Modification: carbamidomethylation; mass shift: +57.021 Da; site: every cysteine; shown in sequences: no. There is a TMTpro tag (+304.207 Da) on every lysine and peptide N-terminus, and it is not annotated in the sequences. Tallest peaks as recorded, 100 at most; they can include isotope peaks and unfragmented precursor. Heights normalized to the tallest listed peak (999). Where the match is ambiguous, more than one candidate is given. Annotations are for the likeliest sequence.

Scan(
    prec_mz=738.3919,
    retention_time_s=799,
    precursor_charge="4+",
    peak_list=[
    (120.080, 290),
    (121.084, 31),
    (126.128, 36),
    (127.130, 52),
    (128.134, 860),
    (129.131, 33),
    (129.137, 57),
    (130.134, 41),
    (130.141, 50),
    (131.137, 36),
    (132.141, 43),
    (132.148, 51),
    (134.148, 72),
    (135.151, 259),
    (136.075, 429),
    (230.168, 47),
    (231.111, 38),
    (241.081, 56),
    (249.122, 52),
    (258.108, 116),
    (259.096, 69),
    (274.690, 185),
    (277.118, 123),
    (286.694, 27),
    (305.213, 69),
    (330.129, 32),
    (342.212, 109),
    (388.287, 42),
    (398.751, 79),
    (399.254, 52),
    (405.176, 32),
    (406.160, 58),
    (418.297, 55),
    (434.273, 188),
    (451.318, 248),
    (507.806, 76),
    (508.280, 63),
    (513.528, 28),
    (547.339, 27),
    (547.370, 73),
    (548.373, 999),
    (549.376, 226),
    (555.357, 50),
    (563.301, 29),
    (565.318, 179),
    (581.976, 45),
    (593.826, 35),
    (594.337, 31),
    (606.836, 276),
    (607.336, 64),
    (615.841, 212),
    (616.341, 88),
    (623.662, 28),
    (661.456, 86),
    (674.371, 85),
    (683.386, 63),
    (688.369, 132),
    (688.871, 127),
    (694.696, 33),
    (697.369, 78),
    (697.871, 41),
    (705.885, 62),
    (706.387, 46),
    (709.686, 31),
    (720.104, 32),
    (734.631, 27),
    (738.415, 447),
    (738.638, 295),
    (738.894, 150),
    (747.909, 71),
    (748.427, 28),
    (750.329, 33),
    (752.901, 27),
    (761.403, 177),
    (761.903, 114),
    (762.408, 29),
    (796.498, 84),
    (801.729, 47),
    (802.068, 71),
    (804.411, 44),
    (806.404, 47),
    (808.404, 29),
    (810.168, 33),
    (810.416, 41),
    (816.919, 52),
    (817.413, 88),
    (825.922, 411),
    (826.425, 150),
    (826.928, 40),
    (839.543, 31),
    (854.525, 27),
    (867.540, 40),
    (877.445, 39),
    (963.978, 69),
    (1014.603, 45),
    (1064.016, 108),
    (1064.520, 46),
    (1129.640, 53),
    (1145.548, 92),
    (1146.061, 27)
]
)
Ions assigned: 548.373 = y_2, 128.134 = reporter, 136.075 = imm(Y), 825.922 = b_11^2, 120.080 = imm(F), 606.836 = b_8-18^2, 135.151 = reporter, 451.318 = y_1, 549.376 = y_2 M+1, 615.841 = b_8^2, 434.273 = b_5^2, 274.690 = y_2^2, 565.318 = b_7^2, 761.403 = b_10^2, 826.425 = b_11^2 M+1, 688.369 = b_9-18^2, 688.871 = b_9-18^2 M+1, 277.118 = internal EF, 258.108 = internal QE, 761.903 = b_10^2 M+1, 342.212 = b_3^2, 1064.016 = b_15^2, 1145.548 = b_16^2, 616.341 = b_8^2 M+1, 817.413 = b_11-17^2, 661.456 = y_3, 796.498 = b_4, 398.751 = b_4^2, 697.369 = b_9^2, 507.806 = b_6^2, 134.148 = reporter, 963.978 = b_13^2, 305.213 = whole tag, 607.336 = b_8-18^2 M+1, 406.160 = internal EFE, 129.137 = reporter, 418.297 = b_1, 1129.640 = b_7, 249.122 = internal EF-28, 399.254 = b_4^2 M+1, 816.919 = b_11-18^2, 127.130 = reporter, 132.148 = reporter, 130.141 = reporter, 555.357 = b_2, 1064.520 = b_15^2 M+1, 1014.603 = b_6, 132.141 = reporter, 697.871 = b_9^2 M+1, 130.134 = reporter, 826.928 = b_11^2 M+2, 867.540 = b_5, 131.137 = reporter, 126.128 = reporter, 129.131 = reporter, 405.176 = internal QEF, 330.129 = internal EEA, 121.084 = imm(F) M+1, 839.543 = a_5, 762.408 = b_10^2 M+2
Peptide: LHQLAFDTYQEFEEAYIPK (0.99)
Chemical formula: C126[13C]14H206N26[15N]4O39
Monoisotopic mass: 2949.5410 Da
Precursor mass error: -0.8 ppm
Bond coverage: 16 of 18
Source protein: Somatotropin (GH1, P01241)
Location: 46-64
Taxon: Homo sapiens
Measured neutral mass: 2949.538 Da

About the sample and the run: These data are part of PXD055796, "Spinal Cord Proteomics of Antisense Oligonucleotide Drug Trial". Origin (species): Homo sapiens. Experimental condition: run type: fraction series; material: spinal cord tissue; extract: high-pH reversed-phase peptide fraction; fraction: 87. The proteins had been digested by trypsin. Spectra were acquired by HCD fragmentation; the instrument was Orbitrap Astral.